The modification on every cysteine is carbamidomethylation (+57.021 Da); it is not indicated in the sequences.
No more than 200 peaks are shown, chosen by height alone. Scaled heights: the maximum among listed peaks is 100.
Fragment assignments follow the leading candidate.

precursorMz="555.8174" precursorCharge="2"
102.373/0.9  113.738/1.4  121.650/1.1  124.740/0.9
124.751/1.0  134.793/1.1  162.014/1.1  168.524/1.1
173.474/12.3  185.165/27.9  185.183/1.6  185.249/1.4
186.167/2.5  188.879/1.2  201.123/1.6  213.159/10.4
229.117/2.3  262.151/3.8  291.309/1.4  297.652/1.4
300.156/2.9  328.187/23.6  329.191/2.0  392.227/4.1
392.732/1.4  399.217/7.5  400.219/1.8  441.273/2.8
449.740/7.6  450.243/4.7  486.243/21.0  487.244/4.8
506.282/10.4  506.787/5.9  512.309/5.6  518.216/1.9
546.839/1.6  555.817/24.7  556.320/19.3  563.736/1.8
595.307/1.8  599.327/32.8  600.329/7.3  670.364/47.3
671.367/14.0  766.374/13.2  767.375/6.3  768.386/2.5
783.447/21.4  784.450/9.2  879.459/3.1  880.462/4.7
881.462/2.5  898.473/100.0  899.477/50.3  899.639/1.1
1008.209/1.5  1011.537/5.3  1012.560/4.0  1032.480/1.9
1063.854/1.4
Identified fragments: [(262.151, "y2"), (486.243, "y4"), (599.327, "y5"), (670.364, "y6"), (783.447, "y7"), (392.227, "y7++"), (898.473, "y8"), (449.740, "y8++"), (506.282, "y9++"), (213.159, "b2"), (328.187, "b3"), (441.273, "b4"), (512.309, "b5"), (880.462, "y8-H2O"), (185.165, "a2"), (555.817, "parent++"), (201.123, "int LS"), (229.117, "int ID"), (300.156, "int DLA"), (186.167, "a2 13C"), (329.191, "b3 13C"), (392.732, "y7++ 13C"), (450.243, "y8++ 13C"), (487.244, "y4 13C"), (506.787, "y9++ 13C"), (556.320, "parent++ 13C"), (600.329, "y5 13C"), (671.367, "y6 13C"), (784.450, "y7 13C"), (881.462, "y8-H2O 13C"), (899.477, "y8 13C")]
Rank 1: VIDLALSHSR (confidence 0.99)
Calculated monoisotopic mass: 1109.6193 Da
Precursor mass error: +0.8 ppm
Matched intensity: 85%
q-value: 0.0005
Protein: Acetyl-CoA/biotin carboxylase (cut6, B6K3W9)
Position in protein: 993-1002
Protein's organism: Schizosaccharomyces japonicus
Residues the ladder does not order: S7-H8, S9-R10

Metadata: The sample was obtained from Schizosaccharomyces japonicus. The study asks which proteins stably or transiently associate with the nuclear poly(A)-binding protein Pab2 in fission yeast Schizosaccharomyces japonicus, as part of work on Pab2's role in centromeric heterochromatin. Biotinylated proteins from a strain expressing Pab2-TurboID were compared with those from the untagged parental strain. Experimental condition: material: vegetative cells; genotype: parental strain (untagged); treatment: no bait (parental control); extract: streptavidin enrichment of biotinylated proteins. Protease: trypsin. Spectra were recorded on Orbitrap Fusion using HCD fragmentation.